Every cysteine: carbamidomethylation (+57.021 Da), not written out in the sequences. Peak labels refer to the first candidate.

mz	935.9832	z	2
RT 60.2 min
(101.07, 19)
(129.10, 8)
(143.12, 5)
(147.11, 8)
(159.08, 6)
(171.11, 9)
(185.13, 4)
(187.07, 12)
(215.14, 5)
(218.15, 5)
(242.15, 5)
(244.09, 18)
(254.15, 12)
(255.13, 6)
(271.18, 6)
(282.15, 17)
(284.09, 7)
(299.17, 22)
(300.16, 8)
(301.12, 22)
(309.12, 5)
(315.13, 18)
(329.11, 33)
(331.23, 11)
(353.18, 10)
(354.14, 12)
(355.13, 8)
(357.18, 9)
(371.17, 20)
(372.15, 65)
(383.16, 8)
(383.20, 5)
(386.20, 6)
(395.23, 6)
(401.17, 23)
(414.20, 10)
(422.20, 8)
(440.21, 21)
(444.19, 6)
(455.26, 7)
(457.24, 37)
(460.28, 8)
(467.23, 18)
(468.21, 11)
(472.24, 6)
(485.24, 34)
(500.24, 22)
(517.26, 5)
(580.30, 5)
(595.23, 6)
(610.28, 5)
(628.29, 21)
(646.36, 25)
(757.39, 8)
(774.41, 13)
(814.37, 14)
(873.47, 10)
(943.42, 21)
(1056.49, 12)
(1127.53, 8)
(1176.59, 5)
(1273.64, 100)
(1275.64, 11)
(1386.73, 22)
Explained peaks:
- 147.11: y1 +K
- 218.15: y2 +A
- 331.23: y3 +L
- 460.28: y4 +E
- 646.36: y5 +W
- 774.41: y6 +Q
- 1176.59: y10
- 1273.64: y11 +P
- 1386.73: y12 +I
- 187.07: b2 +AD
- 315.13: b3 +Q
- 372.15: b4 +G
- 485.24: b5 +I
- 129.10: y1-H2O
- 757.39: y6-NH3
- 354.14: b4-H2O
- 355.13: b4-NH3
- 467.23: b5-H2O
- 468.21: b5-NH3
- 159.08: a2
- 457.24: a5
- 143.12: internal GI-CO
- 171.11: internal GI
- 185.13: internal LA
- 244.09: internal DQ
- 299.17: internal QGI
- 301.12: internal DQG
- 357.18: internal EVQ
- 401.17: internal PSSE
- 414.20: internal DQGI
- 500.24: internal PSSEV
- 628.29: internal PSSEVQ
- 101.07: imm(Q)
Interpretation: ADQGIIPSSEVQWELAK (confidence 99%)
Elemental formula: C83H131N21O28; Theoretical neutral mass: 1869.9472 Da; Error: +2.5 ppm; Explained intensity: 67%; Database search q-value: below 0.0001; Observed mass: 1869.952 Da

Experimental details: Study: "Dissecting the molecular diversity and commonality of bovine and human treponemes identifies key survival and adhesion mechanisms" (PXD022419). The sample: material: cell pellet. Proteolytic enzyme: trypsin. MS used: Q Exactive.